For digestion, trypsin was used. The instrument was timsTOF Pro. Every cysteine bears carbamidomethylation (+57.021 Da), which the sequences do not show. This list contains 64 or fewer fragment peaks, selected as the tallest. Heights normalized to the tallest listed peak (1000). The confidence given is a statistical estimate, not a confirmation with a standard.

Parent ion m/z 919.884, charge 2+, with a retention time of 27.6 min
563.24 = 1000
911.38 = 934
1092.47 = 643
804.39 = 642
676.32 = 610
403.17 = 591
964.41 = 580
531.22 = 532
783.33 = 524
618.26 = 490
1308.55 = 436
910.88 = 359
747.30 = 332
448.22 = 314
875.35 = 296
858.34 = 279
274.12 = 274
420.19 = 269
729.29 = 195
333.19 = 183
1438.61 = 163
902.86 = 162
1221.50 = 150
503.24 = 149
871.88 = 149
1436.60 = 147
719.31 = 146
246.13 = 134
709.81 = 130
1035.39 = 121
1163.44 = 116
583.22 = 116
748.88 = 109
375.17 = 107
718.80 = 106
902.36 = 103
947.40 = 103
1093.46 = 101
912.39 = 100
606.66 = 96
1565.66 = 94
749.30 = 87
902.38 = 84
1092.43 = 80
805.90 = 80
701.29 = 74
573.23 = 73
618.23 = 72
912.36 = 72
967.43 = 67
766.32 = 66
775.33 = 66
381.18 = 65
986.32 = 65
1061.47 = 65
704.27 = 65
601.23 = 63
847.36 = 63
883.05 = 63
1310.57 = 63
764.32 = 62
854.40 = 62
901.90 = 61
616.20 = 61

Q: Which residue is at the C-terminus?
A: Arginine [R].

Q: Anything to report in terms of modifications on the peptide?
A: No, none.

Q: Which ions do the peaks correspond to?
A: 563.24 -> y5, 911.38 -> p-17^2, 1092.47 -> y9, 804.39 -> y7, 676.32 -> y6, 403.17 -> b3, 964.41 -> y8, 531.22 -> b4, 783.33 -> y13^2, 618.26 -> b5, 1308.55 -> y11, 910.88 -> p-18^2, 747.30 -> b6, 448.22 -> y4, 875.35 -> b7, 858.34 -> b7-17, 274.12 -> b2, 729.29 -> b6-18, 333.19 -> y3, 1221.50 -> y10, 1436.60 -> y12, 246.13 -> a2, 709.81 -> y12-18^2, 1035.39 -> b8, 1163.44 -> b9, 375.17 -> a3, 718.80 -> y12^2, 947.40 -> y8-17, 1565.66 -> y13, 601.23 -> b5-17, 847.36 -> a7

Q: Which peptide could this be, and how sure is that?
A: CLEQSEQCQLDDGTR [0.99]